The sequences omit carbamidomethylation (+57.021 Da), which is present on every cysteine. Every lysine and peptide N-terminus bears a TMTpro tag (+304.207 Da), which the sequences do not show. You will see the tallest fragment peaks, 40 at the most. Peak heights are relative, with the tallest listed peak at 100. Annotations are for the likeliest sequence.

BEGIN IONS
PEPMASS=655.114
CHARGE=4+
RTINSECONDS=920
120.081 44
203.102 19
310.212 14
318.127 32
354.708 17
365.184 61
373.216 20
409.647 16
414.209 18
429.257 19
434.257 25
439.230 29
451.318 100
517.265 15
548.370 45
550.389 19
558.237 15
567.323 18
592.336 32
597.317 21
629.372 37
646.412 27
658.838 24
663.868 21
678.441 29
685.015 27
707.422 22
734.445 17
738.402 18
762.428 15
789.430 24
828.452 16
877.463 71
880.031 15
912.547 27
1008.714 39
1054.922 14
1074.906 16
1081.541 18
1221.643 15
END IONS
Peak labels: [(451.318, "y(1)"), (550.389, "y(2)"), (678.441, "y(3)"), (912.547, "y(5)"), (434.257, "b(1)"), (592.336, "b(3)"), (762.428, "b(5)"), (877.463, "b(6)"), (318.127, "TES internal"), (120.081, "Imm-F")]
ID: EGTIGDMAILGITESFQVK (0.90)
Modified residues: only the fixed ones
Bond coverage: 8 of 18
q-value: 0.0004
From protein: T-complex protein 1 subunit beta (CCT2, P78371)
Protein's organism: Homo sapiens
Neutral mass: 2616.427 Da

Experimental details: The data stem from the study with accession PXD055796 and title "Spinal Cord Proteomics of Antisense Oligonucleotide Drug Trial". Sample from Homo sapiens. Sample details: run type: fraction series; material: spinal cord tissue; extract: high-pH reversed-phase peptide fraction; fraction: 05. Peptides were produced with trypsin as the protease. The peptide ions were fragmented by HCD; the mass spectrometer was Orbitrap Astral.